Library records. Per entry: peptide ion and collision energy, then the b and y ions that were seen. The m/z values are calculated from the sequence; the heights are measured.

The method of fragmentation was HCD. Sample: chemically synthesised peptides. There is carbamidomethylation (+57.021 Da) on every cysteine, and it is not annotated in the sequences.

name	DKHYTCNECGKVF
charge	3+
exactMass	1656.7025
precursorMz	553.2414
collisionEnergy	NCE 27
166.086 <999> y1
244.129 <110> b2
265.155 <330> y2
305.655 <110> y5²⁺
323.153 <60> b5²⁺
370.176 <30> y6²⁺
381.188 <90> b3
393.250 <50> y3
403.169 <170> b6²⁺
427.197 <60> y7²⁺
450.271 <350> y4
460.190 <210> b7²⁺
524.711 <480> b8²⁺
544.251 <230> b4
557.736 <80> y9²⁺
604.727 <150> b9²⁺
610.302 <659> y5
633.237 <180> b10²⁺
639.268 <40> y10²⁺
645.299 <100> b5
697.285 <749> b11²⁺
707.798 <110> y11²⁺
739.344 <260> y6
746.819 <599> b12²⁺
805.330 <100> b6
853.387 <140> y7
919.373 <60> b7
1013.418 <40> y8
1048.415 <50> b8
1208.446 <40> b9
1265.467 <40> b10

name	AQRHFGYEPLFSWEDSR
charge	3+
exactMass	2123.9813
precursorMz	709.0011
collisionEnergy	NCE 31
175.119 <60> y1
200.103 <20> b2
262.151 <470> y2
320.669 <60> b5²⁺
349.180 <210> b6²⁺
356.204 <80> b3
377.178 <70> y3
390.170 <10> y6²⁺
430.712 <280> b7²⁺
493.263 <180> b4
495.233 <749> b8²⁺
506.221 <150> y4
543.759 <799> b9²⁺
568.772 <190> y9²⁺
600.301 <250> b10²⁺
640.331 <100> b5
673.836 <80> b11²⁺
692.300 <290> y5
697.353 <150> b6
717.352 <40> b12²⁺
779.332 <719> y6
860.416 <210> b7
926.400 <999> y7
963.450 <20> y15²⁺
989.459 <639> b8
1039.484 <230> y8
1136.537 <589> y9
1199.596 <70> b10
1265.580 <20> y10

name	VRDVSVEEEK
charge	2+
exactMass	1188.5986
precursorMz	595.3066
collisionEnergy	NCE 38
147.113 <749> y1
256.177 <100> b2
276.155 <410> y2
279.156 <20> b5²⁺
371.204 <190> b3
393.211 <40> b7²⁺
405.198 <120> y3
470.272 <100> b4
534.241 <100> y4
545.772 <20> y9²⁺
557.304 <360> b5
633.309 <40> y5
656.373 <579> b6
720.341 <70> y6
785.415 <999> b7
819.409 <40> y7
914.458 <869> b8
934.436 <80> y8
1043.500 <350> b9

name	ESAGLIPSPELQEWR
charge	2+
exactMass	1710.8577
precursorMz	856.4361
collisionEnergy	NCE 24
345.140 <20> b4
361.198 <10> y2
458.225 <220> b5
571.309 <170> b6
627.828 <50> y10²⁺
957.479 <40> y7
1044.511 <20> y8
1141.564 <999> y9
1254.648 <90> y10